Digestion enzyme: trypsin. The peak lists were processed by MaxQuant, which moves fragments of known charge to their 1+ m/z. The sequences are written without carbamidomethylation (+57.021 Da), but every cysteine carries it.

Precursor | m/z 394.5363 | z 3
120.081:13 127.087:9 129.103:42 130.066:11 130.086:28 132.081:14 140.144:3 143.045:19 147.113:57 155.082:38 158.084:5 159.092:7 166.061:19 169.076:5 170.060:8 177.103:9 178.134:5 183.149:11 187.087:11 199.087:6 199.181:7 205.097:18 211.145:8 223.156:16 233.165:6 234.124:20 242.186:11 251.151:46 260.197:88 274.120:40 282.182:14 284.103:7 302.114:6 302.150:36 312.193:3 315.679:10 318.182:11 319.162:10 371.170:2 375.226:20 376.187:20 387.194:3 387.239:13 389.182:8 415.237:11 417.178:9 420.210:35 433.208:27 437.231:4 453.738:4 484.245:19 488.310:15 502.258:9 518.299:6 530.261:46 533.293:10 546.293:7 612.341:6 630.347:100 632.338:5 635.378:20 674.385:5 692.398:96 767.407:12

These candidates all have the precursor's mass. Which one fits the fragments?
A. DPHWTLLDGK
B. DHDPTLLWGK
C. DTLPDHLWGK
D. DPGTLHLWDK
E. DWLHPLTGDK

Option E.

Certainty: confident
Annotation:
y1	147.11
y3	319.16
y4	420.21
y5	533.29
y6	630.35
y6(2+)	315.68
y7	767.41
b2	302.11
y1-18	129.10
y1-17	130.09
y6-18	612.34
b2-18	284.10
a2	274.12
internal PLT	312.19
internal WLH	437.23
internal PLTGD	484.25
imm W	159.09